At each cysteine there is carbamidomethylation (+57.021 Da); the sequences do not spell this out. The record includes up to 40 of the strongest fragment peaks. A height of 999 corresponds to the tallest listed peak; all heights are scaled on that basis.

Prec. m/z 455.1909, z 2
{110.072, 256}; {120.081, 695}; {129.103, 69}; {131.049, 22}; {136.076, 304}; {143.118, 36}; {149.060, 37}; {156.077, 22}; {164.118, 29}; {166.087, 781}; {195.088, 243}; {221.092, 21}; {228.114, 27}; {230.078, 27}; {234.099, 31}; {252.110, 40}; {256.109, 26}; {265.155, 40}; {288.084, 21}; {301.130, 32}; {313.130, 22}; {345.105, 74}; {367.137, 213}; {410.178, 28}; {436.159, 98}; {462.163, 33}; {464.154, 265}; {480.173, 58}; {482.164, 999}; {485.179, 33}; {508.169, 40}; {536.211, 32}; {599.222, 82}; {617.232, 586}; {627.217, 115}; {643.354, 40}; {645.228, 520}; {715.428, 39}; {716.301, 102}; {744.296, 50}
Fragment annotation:
166.09 y1
265.16 y2
195.09 b2
252.11 b3
367.14 b4
482.16 b5
645.23 b6
744.30 b7
234.10 b3-H2O
464.15 b5-H2O
627.22 b6-H2O
617.23 a6
716.30 a7
230.08 int GGD
288.08 int GDD
345.11 int GGDD
110.07 immonium H
120.08 immonium F
136.08 immonium Y
Likeliest peptide: HGGDDYVF
Reliability: high, 99%
Modified residues: none; Theoretical neutral mass: 908.3664 Da; Matched intensity: 87%; Cleavages seen: 6 of 7; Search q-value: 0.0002; Organism: Caenorhabditis elegans; Observed mass: 908.367 Da; Order not fixed by the main ion series: H1-G2

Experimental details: Species: Caenorhabditis elegans. Sample details: strain: syp-4::ha(ie29); gfp::cosa-1(meIs8); genotype: HA-tagged SYP-4, GFP-tagged COSA-1; material: meiotic nuclei from germline; time: young adult (48 hours after L1); medium: peptone-enriched nematode growth medium with E. coli OP50; treatment: bait: anti-HA antibody (SYP-4::HA); extract: anti-HA immunoprecipitation, in-gel digestion. The digestion used chymotrypsin.